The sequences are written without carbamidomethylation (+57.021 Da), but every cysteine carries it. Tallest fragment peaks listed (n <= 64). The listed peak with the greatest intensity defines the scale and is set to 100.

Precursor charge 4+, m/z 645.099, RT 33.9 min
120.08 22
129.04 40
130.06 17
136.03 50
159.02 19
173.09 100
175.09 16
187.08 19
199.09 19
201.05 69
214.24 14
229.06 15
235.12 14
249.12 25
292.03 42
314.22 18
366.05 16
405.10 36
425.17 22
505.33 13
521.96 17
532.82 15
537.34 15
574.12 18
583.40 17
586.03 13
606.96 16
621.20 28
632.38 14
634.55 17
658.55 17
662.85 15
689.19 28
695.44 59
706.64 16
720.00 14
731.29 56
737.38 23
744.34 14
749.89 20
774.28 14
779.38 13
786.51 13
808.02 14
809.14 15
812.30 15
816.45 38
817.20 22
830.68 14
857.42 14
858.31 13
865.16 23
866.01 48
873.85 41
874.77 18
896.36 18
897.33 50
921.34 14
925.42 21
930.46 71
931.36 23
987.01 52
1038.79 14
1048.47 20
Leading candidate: SLLYQILDGIHYLHSNWVLHR (prob. 99%)
Calculated mass: 2576.3652 Da | Matched intensity: 37% | Bonds covered: 11 of 20 | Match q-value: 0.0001 | Neutral mass: 2576.367 Da
Marked peaks:
a2 173.09
y15++ 930.46
b2 201.05
y11++ 731.29
y16++ 987.01
imm Y 136.03
y14++ 873.85
y13++ 816.45
y3 425.17
y8 1048.47
imm W 159.02
b3 314.22
y16+++ 658.55
y1 175.09
y10++ 662.85

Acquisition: The study covers Drosophila melanogaster and Homo sapiens. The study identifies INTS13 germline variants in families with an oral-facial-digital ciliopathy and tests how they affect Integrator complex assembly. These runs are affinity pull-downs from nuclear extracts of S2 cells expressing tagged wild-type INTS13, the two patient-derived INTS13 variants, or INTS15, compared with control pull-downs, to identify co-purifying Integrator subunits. Conditions of this sample: strain: S2. The digest was prepared with trypsin. Mass spectrometer used: Orbitrap Fusion. Fragment tolerance: 0.5 m/z.